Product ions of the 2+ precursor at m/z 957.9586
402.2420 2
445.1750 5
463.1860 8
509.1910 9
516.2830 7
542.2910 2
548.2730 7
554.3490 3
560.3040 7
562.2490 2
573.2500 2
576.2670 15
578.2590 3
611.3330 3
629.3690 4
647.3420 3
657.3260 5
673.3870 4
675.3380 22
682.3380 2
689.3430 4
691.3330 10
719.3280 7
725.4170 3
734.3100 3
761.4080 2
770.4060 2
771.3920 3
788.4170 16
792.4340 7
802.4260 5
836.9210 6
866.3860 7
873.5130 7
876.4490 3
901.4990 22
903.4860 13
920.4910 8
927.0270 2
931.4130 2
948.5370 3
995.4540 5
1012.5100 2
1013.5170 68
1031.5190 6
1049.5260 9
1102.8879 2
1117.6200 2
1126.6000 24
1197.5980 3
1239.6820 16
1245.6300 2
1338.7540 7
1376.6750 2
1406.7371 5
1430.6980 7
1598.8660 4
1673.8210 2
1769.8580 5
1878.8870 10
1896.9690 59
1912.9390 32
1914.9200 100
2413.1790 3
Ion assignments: 1914.9200 = prec; 691.3330 = a6; 1049.5260 = y8; 509.1910 = b4; 920.4910 = y7; 516.2830 = y4; 792.4340 = y6; 866.3860 = b7; 719.3280 = b6; 1031.5190 = y8-H2O; 836.9210 = y13++; 995.4540 = b8; 1406.7371 = y11; 1769.8580 = y14-NH3; 629.3690 = y5; 402.2420 = y3
Best hit: QNLEPLFEQYINNLR plus an aluminium ion in place of three protons (+23.958 Da), site not determined
Chance of being right: 0.90

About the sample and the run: The sample analysed here came from Homo sapiens. Sample conditions: material: esophageal biopsy. Protease: trypsin. MS/MS acquired on timsTOF Pro 2.